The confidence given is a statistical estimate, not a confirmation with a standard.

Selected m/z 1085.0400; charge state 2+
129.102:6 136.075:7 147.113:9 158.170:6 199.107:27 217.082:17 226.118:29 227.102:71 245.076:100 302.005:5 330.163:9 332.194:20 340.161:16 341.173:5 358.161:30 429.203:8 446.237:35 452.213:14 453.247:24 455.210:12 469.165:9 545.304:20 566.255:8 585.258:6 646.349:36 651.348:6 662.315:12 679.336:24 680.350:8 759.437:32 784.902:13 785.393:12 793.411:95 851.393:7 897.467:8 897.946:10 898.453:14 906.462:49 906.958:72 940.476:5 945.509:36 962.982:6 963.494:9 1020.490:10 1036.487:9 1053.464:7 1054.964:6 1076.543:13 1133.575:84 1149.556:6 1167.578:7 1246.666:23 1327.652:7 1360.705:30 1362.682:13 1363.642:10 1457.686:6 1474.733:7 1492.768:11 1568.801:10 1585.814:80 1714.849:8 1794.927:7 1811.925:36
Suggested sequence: DEIPEPQNLGMWLTVNGQK
Certainty: confident
Other contenders: nothing close
Modifications: none
Elemental formula: C95H149N25O31S
Precursor mass error: +3.8 ppm
Intensity explained: 86%
Backbone bonds with an ion: 15 of 18
Measured neutral mass: 2168.065 Da
Residues the ladder does not order: D1-E2, P6-Q7, G17-Q18
Matched peaks: 147.113 is y(1), 332.194 is y(3), 446.237 is y(4), 545.304 is y(5), 646.349 is y(6), 759.437 is y(7), 945.509 is y(8), 1076.543 is y(9), 1133.575 is y(10), 1246.666 is y(11), 1360.705 is y(12), 1585.814 is y(14), 793.411 is y(14)++, 1714.849 is y(15), 1811.925 is y(16), 906.462 is y(16)++, 962.982 is y(17)++, 245.076 is b(2), 358.161 is b(3), 455.210 is b(4), 1036.487 is b(9), 129.102 is y(1)-H2O, 429.203 is y(4)-NH3, 1568.801 is y(14)-NH3, 784.902 is y(14)-NH3++, 897.467 is y(16)-H2O++, 897.946 is y(16)-NH3++, 566.255 is b(5)-H2O, 217.082 is a(2), 330.163 is a(3), 199.107 is PE-CO internal, 226.118 is PQ internal, 227.102 is PE internal, 340.161 is PQN internal, 452.213 is PEPQ internal, 453.247 is PQNL internal, 679.336 is PEPQNL internal, 898.453 is y(16)-NH3++ isotope, 906.958 is y(16)++ isotope

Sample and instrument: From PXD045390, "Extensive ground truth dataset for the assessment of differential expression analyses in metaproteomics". Peptides were produced with trypsin as the protease. Which instrument and fragmentation? Orbitrap Exploris 480 and HCD.